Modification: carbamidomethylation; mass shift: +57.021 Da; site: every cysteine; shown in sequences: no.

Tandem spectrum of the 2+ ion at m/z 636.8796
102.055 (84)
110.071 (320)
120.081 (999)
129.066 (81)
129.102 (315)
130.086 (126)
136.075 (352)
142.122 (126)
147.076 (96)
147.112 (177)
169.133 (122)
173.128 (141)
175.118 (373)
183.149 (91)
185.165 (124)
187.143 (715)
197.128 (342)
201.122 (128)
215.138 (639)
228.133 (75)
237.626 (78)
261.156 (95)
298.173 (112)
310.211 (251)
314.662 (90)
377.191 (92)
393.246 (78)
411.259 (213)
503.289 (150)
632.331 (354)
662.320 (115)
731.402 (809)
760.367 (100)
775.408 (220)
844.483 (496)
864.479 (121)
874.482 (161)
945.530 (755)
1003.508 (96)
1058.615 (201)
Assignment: LTITIVENLTR
ID confidence: 0.99
Modifications: none
Chemical formula: C56H101N15O18
Calculated mass: 1271.7449 Da
Error: -0.2 ppm
Source protein: New1 protein (DASC09_042930, A0AAV5QQ97)
Residues: 390-400
Peaks accounted for: 175.118 = y1; 503.289 = y4; 632.331 = y5; 731.402 = y6; 844.483 = y7; 945.530 = y8; 1058.615 = y9; 215.138 = b2; 197.128 = b2-H2O; 310.211 = b3-H2O; 411.259 = b4-H2O; 187.143 = a2; 228.133 = int(NL); 102.055 = imm E

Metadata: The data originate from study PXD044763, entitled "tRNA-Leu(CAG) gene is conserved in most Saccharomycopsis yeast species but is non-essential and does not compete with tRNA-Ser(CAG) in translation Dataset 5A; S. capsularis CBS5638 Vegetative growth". The sample derives from Saccharomycopsis capsularis. Conditions of this sample: strain: CBS5638; material: cells; time: 3 days (vegetative growth); medium: YPD agar. The peptides come from proteins digested with trypsin. Data were collected on Q Exactive. Fragments with a clear isotope pattern were recalculated as singly charged ions.